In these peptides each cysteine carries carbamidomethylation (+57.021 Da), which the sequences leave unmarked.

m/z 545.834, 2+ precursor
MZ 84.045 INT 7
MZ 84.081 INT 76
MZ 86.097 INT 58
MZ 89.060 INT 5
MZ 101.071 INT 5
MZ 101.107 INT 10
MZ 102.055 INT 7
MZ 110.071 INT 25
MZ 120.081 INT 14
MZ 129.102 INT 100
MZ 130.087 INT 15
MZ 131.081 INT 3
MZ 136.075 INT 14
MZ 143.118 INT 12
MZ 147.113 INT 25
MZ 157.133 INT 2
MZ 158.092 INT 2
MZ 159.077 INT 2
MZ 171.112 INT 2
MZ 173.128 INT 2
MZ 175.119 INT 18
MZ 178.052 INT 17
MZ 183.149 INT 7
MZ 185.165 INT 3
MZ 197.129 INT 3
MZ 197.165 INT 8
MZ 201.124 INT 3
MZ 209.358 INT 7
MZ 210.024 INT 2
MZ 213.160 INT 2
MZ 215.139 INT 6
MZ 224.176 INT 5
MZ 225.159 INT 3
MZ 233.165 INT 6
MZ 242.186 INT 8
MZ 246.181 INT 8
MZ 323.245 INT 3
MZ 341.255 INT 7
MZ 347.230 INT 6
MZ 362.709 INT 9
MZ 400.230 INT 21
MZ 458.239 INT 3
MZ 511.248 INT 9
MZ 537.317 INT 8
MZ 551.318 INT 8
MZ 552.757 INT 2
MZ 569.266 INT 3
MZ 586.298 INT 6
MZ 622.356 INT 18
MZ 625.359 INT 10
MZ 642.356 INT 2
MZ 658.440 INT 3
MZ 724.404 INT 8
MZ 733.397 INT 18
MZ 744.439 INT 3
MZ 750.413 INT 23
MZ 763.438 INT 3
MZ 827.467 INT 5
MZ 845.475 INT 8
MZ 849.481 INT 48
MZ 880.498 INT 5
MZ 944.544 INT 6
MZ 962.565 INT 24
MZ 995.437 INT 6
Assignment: KLVQAGFTVK
Estimated probability: 99%
Modifications: none; Chemical formula: C51H87N13O13; Intensity explained: 64%; Protein match: Cytochrome P450 (RAM_03250, A0A9R0NRB2); Taxon: Amycolatopsis mediterranei; Measured neutral mass: 1089.653 Da; Order not fixed by the main ion series: G6-F7
Fragment matches: 129.102 (y(1)-H2O), 84.081 (Imm-K-NH3), 86.097 (Imm-L/I), 849.481 (y(8)), 147.113 (y(1)), 962.565 (y(9)), 750.413 (y(7)), 622.356 (y(6)), 130.087 (y(1)-NH3), 120.081 (Imm-F), 101.107 (a(1)), 551.318 (y(5)), 246.181 (y(2)), 242.186 (b(2)), 537.317 (parent-NH3++), 341.255 (b(3)), 84.045 (Imm-Q-NH3), 347.230 (y(3)), 224.176 (b(2)-H2O), 101.071 (Imm-Q), 744.439 (b(7)), 185.165 (int. LV-CO), 225.159 (b(2)-NH3), 201.124 (int. TV), 323.245 (b(3)-H2O), 173.128 (int. TV-CO), 213.160 (int. LV)

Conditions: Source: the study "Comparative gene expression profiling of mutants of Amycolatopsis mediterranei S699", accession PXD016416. The origin of the sample is Amycolatopsis mediterranei S699. Conditions of this sample: material: cells. Proteins were digested with trypsin. The measurements were made on Q Exactive.